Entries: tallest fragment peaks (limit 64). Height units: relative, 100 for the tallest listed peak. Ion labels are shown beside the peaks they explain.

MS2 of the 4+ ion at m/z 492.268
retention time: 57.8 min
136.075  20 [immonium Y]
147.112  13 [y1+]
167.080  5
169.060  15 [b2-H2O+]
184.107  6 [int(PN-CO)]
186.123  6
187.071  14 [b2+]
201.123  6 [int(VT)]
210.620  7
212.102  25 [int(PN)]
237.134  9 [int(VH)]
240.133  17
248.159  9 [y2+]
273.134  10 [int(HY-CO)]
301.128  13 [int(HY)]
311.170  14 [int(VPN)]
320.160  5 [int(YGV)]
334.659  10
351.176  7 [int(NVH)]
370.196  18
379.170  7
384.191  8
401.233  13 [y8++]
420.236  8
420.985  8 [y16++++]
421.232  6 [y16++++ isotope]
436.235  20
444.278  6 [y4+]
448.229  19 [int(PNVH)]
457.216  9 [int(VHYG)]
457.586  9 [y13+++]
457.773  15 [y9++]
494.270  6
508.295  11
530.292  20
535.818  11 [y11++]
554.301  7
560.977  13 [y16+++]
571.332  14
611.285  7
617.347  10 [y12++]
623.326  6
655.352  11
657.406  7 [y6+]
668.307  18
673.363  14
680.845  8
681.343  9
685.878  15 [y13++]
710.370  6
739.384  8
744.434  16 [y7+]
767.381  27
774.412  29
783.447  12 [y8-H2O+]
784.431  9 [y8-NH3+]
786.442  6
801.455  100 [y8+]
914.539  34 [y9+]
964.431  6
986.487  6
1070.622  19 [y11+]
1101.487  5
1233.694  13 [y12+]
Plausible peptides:
- EGVPNVHYGVIGSGRPVTK, probability 99%
Calculated mass: 1965.0432 Da
Share of listed intensity explained: 61%
Bond coverage: 12 of 18
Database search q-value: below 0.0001
Neutral mass: 1965.043 Da
Residues whose order the peaks leave open: E1-G2, P4-V6, G9-V10, G14-R15, P16-V17

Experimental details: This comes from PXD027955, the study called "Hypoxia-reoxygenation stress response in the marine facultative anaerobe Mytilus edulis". The biological material was derived from Mytilus edulis. Recorded for this sample: material: digestive gland mitochondria; extract: phosphoprotein enrichment; treatment: hypoxia-reoxygenation (10 min anoxia, 15 min reoxygenation). Digestion was done with trypsin. Tandem mass spectra were obtained on Q Exactive.